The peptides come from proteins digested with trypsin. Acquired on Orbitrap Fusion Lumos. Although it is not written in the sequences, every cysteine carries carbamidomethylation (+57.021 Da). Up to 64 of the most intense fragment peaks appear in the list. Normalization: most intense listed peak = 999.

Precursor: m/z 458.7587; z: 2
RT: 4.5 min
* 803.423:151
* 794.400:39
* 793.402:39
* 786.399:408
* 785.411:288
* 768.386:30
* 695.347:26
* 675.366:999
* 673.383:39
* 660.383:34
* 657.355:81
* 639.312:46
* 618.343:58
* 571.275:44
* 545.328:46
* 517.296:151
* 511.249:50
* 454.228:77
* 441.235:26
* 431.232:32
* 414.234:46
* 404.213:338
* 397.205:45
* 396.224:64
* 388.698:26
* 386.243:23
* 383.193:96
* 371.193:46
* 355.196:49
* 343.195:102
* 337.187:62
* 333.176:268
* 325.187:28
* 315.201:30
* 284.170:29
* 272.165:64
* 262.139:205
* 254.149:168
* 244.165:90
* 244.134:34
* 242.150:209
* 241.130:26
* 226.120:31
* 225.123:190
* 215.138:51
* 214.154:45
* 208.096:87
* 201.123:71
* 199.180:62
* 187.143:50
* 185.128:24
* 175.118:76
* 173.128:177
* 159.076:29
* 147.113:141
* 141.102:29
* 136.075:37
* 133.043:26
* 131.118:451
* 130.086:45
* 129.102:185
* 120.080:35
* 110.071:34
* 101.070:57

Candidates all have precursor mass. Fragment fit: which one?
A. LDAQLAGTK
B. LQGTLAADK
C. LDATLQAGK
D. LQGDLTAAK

B fits best.

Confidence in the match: 99%
Assigned peaks: 101.070 (immonium Q), 129.102 (y1-H2O), 130.086 (y1-NH3), 147.113 (y1), 159.076 (int. GT), 185.128 (int. LA), 187.143 (int. TL-CO), 214.154 (a2), 215.138 (int. TL), 225.123 (b2-NH3), 242.150 (b2), 262.139 (y2), 333.176 (y3), 343.195 (int. GTLA), 371.193 (int. LAAD), 383.193 (b4-NH3), 404.213 (y4), 517.296 (y5), 618.343 (y6), 657.355 (y7-H2O), 675.366 (y7), 785.411 (y8-H2O), 786.399 (y8-NH3), 803.423 (y8)